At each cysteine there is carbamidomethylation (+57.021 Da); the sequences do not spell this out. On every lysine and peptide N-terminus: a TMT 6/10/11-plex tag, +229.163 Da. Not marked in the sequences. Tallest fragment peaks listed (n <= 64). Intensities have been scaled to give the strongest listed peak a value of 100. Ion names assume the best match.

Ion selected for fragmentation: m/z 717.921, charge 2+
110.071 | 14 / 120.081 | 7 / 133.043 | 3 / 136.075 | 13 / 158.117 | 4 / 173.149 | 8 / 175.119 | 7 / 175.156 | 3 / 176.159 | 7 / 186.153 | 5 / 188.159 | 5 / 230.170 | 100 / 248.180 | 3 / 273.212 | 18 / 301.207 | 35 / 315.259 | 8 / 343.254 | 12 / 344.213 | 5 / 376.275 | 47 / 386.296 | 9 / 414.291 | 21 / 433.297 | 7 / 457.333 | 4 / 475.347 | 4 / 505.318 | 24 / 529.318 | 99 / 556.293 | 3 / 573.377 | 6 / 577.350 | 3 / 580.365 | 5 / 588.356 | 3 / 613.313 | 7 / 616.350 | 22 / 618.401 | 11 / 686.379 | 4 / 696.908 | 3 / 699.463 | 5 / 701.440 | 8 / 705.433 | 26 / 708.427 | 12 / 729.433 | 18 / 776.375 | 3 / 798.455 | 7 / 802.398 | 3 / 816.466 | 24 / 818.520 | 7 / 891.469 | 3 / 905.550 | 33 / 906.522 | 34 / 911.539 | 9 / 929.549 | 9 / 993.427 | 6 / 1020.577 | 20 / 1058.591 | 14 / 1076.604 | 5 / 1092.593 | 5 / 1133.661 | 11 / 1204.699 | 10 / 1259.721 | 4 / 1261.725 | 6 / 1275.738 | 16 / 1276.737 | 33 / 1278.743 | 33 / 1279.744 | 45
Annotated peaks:
* 376.28 = y1 +K
* 433.30 = y2 +G
* 580.37 = y3 +F
* 708.43 = y5 +GA
* 906.52 = y7 +PT
* 1092.59 = y9 +AD
* 343.25 = b1 +L
* 414.29 = b2 +A
* 529.32 = b3 +D
* 315.26 = a1
* 386.30 = a2
* 120.08 = imm F
* 230.17 = intact tag
Top hit: LADPTGAFGK 0.99
Mods: only the fixed ones | Chemical formula: C60[13C]8H109N13[15N]2O18 | Matched intensity: 38% | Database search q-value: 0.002 | From protein: Peroxiredoxin-5, mitochondrial (Prdx5, P99029) | Specificity: one end was not made by the enzyme

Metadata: organism=Mus musculus. The sample: strain: C57BL/6N; sex: male and female mixed in TMT set. The protease here was trypsin. Acquisition details: instrument Orbitrap Exploris 240, fragmentation HCD.